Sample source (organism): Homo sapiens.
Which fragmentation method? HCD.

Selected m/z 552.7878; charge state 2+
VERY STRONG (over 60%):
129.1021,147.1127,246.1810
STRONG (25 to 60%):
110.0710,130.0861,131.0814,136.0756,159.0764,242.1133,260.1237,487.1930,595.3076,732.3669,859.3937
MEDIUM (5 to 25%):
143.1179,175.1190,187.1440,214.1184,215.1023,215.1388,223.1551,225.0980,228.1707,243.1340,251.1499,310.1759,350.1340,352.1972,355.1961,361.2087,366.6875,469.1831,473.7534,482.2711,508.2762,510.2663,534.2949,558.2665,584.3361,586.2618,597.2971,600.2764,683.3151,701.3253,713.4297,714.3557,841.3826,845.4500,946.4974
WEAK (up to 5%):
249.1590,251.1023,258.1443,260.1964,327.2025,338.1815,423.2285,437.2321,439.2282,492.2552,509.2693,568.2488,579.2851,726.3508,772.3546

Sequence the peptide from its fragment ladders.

From precursor m/z 552.7878 and charge 2+, the neutral mass comes to 1103.561 Da.

y ions in order from the C-terminus, measured from water plus a proton (19.018):
y1 147.1127: +128.0949 = K
y2 246.1810: +99.0683 = V
y3 361.2087: +115.0277 = D
y4 508.2762: +147.0675 = F
y5 595.3076: +87.0314 = S
y6 732.3669: +137.0593 = H
y7 845.4500: +113.0831 = L/I
y8 946.4974: +101.0474 = T
MH+ minus the last y ion: 158.07 = maybe A + S, or G + T; order not shown

b ladder from the N-terminus, baseline proton = 1.007:
b2 159.0764: +158.0691 = maybe A + S, or G + T; order not shown
b3 260.1237: +101.0473 = T
b5 510.2663: +250.1426 = maybe H + L/I; order not shown
b6 597.2971: +87.0308 = S
b8 859.3937: +262.0966 = maybe D + F, or M + M; order not shown
Final b -> MH+ less water: 227.16 = maybe K + V; order not shown

What the steps support is [158.0691 Da]TLHSFDVK; they leave the rest open. Each L may be isoleucine.

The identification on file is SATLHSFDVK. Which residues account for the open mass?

158.0691 Da is SA, whose residues add up to 158.069.
Its calculated mass is 1103.561 Da, and the precursor gives 1103.561.

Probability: 99%
Peak annotations: y1+ at 147.11 | y2+ at 246.18 | y3+ at 361.21 | y4+ at 508.28 | y5+ at 595.31 | y6+ at 732.37 | y6++ at 366.69 | y7+ at 845.45 | y7++ at 423.23 | y8+ at 946.50 | y8++ at 473.75 | y9++ at 509.27 | b2+ at 159.08 | b3+ at 260.12 | b5+ at 510.27 | b6+ at 597.30 | b8+ at 859.39 | y1-H2O+ at 129.10 | y1-NH3+ at 130.09 | y2-H2O+ at 228.17 | y6-H2O+ at 714.36 | b3-H2O+ at 242.11 | b4-H2O+ at 355.20 | b5-H2O+ at 492.26 | b6-H2O+ at 579.29 | b7-H2O+ at 726.35 | b8-H2O+ at 841.38 | a2+ at 131.08 | a5+ at 482.27 | internal TL-CO at 187.14 | internal DV at 215.10 | internal TL at 215.14 | internal LH-CO at 223.16 | internal HS at 225.10 | internal LH at 251.15 | internal LHS at 338.18 | internal SFD at 350.13 | internal TLH at 352.20 | internal TLHS at 439.23 | internal HSFD at 487.19 | imm(H) at 110.07